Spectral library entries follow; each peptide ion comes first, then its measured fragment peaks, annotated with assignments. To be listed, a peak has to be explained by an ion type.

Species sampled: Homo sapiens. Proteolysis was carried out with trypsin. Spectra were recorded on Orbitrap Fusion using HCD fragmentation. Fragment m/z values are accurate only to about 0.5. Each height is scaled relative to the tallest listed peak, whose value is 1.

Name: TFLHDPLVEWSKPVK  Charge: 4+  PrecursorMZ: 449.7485
129.1|0.50 y1-H2O+
147.1|0.31 y1+
159.1|0.60 immonium W
221.2|1.00 a2+
326.2|0.14 y3-NH3+
343.2|0.57 y3+
428.3|0.21 y7-H2O++
437.3|0.09 y7++
471.3|0.17 y4+
487.0|0.14 y8++
558.3|0.27 y5+
592.0|0.13 y10++
614.3|0.14 b5+
744.5|0.46 y6+
745.5|0.21 y6+ 13C
824.4|0.08 b7+
873.5|0.38 y7+
874.5|0.19 y7+ 13C
972.5|0.14 y8+
973.5|0.06 y8+ 13C
1034.5|0.01 b9-H2O+
1052.5|0.01 b9+
1085.7|0.05 y9+
1086.8|0.02 y9+ 13C
1182.7|0.04 y10+
1183.7|0.02 y10+ 13C
How sure: 0.99